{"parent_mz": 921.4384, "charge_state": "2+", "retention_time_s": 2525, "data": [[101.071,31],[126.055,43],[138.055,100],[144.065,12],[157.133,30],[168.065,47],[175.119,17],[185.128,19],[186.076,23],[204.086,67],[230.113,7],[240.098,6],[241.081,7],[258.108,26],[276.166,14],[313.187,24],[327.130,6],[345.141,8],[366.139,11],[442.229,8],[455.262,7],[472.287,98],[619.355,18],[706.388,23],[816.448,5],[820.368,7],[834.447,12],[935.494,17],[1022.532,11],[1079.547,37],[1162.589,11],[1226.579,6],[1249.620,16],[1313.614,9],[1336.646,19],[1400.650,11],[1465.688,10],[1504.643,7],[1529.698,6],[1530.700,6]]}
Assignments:
m/z 175.119: y1 +R
m/z 276.166: y2 +T
m/z 472.287: y4 +PV
m/z 619.355: y5 +F
m/z 706.388: y6 +S
m/z 834.447: y7 +Q
m/z 935.494: y8 +T
m/z 1022.532: y9 +S
m/z 1079.547: y10 +G
m/z 1226.579: y11 +M(ox)
m/z 1313.614: y12 +S
m/z 1400.650: y13 +S
m/z 1529.698: y14 +E
m/z 185.128: b2 +AI
m/z 313.187: b3 +Q
m/z 442.229: b4 +E
m/z 455.262: y4-NH3
m/z 1162.589: y11-CH4SO
m/z 1249.620: y12-CH4SO
m/z 1336.646: y13-CH4SO
m/z 1465.688: y14-CH4SO
m/z 820.368: y15-H2O++
m/z 157.133: a2
m/z 230.113: TQ internal
m/z 240.098: QE-H2O internal
m/z 258.108: QE internal
m/z 327.130: QES-H2O internal
m/z 345.141: QES internal
m/z 101.071: immonium Q
m/z 1530.700: y14 M+1
Putative peptide: AIQESSM(ox)GSTQSFPVTR
Estimated confidence: almost certain
Modified residues: oxidation on M7; Chemical formula: C76H124N22O29S; Intensity explained: 62%; Bond coverage: 14 of 16; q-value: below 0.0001; Protein's organism: Drosophila melanogaster; Measured neutral mass: 1840.862 Da

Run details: This one is from Drosophila melanogaster. Digestion: trypsin. The measurements used Q Exactive as the mass spectrometer and HCD for fragmentation.